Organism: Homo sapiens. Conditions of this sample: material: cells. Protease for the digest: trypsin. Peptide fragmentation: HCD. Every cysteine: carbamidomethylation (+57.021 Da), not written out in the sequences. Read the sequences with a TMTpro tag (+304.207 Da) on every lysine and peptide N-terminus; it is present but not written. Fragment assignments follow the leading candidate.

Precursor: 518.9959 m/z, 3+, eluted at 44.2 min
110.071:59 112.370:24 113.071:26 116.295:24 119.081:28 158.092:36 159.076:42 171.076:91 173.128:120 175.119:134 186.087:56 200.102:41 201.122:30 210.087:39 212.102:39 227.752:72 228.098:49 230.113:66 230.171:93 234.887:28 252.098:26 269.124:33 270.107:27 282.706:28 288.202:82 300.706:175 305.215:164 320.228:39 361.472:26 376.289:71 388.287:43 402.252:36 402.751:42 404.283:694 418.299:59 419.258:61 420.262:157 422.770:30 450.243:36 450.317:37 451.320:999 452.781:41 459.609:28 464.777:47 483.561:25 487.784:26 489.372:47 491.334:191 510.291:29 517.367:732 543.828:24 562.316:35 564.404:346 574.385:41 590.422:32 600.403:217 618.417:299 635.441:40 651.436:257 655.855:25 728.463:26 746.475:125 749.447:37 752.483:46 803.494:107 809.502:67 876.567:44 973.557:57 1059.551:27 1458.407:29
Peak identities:
int QG-CO 158.092
int GT 159.076
int SL-CO 173.128
int QG 186.087
int SL 201.122
int TQ-H2O 212.102
int TQ 230.113
y2²⁺ 282.706
cleaved tag 305.215
a1 376.289
b1 404.283
y1 451.320
a2 489.372
b2 517.367
y2 564.404
a3 590.422
b3-H2O 600.403
b3 618.417
y3 651.436
b4-H2O 728.463
b4 746.475
y4 752.483
b5 803.494
y5 809.502
b7-H2O 973.557
Proposed peptides:
1. VITQGTSLK, 99%
Modifications: only the fixed ones | Calculated mass: 1553.9638 Da | Error: +1.3 ppm | Intensity explained: 67% | Cleavages seen: 8 of 8 | Protein match: D-3-phosphoglycerate dehydrogenase (PHGDH, O43175)